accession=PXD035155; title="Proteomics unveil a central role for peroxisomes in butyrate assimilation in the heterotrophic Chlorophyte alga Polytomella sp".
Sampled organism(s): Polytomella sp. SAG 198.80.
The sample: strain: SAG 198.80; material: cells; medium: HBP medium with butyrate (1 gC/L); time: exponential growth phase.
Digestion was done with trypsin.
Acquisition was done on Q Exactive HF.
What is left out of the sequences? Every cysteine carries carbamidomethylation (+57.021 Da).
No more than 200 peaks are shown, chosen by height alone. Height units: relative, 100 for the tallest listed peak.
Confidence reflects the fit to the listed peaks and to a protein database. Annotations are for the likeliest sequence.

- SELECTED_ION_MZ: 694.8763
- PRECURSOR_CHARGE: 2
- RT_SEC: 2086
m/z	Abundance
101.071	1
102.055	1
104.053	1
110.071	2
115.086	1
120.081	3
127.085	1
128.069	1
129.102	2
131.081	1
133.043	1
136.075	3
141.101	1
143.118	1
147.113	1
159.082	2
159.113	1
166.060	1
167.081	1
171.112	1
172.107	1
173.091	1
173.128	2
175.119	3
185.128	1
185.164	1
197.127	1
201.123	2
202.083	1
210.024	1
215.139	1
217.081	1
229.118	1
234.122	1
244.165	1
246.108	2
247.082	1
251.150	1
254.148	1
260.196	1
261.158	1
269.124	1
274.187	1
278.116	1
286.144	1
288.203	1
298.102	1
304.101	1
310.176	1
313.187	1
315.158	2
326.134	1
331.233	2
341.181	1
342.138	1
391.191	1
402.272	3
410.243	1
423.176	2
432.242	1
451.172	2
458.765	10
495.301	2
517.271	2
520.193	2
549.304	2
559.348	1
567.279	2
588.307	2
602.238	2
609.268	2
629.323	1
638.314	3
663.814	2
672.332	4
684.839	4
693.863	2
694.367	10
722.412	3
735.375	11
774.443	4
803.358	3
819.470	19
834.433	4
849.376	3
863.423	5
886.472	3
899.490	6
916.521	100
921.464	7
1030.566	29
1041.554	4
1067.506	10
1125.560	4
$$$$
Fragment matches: [(131.081, "a2+"), (136.075, "imm. Y"), (173.128, "int. SL-CO"), (175.119, "y1+"), (201.123, "int. SL"), (246.108, "b3+"), (288.203, "y2+"), (341.181, "b4-H2O+"), (410.243, "y7++"), (458.765, "y8++"), (559.348, "y5+"), (629.323, "int. PPYASL"), (722.412, "y6+"), (819.470, "y7+"), (899.490, "y8-NH3+"), (916.521, "y8+"), (1030.566, "y9+")]
Candidates:
1. SASLNPPYASLIR (0.99)
Modifications: none; Molecular formula: C62H101N17O19; Backbone bonds with an ion: 8 of 12; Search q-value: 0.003; Order not fixed by the main ion series: S1-S3, A9-L11